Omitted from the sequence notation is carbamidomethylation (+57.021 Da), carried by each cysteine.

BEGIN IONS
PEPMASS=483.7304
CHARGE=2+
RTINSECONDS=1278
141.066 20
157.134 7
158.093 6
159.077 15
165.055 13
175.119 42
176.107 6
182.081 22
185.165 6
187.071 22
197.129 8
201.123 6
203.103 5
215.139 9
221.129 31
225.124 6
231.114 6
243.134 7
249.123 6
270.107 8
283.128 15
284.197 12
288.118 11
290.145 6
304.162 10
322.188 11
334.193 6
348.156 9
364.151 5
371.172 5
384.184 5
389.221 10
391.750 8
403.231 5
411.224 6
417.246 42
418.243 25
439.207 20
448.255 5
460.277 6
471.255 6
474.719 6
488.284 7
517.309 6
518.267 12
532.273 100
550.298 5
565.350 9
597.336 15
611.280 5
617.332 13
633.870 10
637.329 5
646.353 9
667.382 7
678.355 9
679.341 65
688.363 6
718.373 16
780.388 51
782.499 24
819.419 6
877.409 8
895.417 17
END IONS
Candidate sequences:
1) ADTFDLQ[Deamidated]R [secure]
Molecular formula: C41H63N11O16; Monoisotopic mass: 965.4454 Da; Intensity explained: 54%; Taxon: Homo sapiens; Observed mass: 965.446 Da
Peak annotations: [(158.093, "y1-NH3+"), (159.077, "a2+"), (175.119, "y1+"), (187.071, "b2+"), (215.139, "int LQ[Deamidated]-CO"), (221.129, "int TF-CO"), (231.114, "int TF-H2O"), (243.134, "int LQ[Deamidated]"), (249.123, "int TF"), (270.107, "b3-H2O+"), (288.118, "b3+"), (304.162, "y2+"), (364.151, "int DTF"), (417.246, "y3+"), (439.207, "y7-H2O++"), (532.273, "y4+"), (679.341, "y5+"), (780.388, "y6+"), (877.409, "y7-H2O+"), (895.417, "y7+")]

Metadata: The origin of the sample is Homo sapiens. Recorded for this sample: run type: fraction series; strain: Jurkat; material: cell lysate; extract: ubiquitinated peptides (COFRADIC enrichment); method: Q Exactive. Protease used: trypsin. The technique used to fragment the peptides was HCD.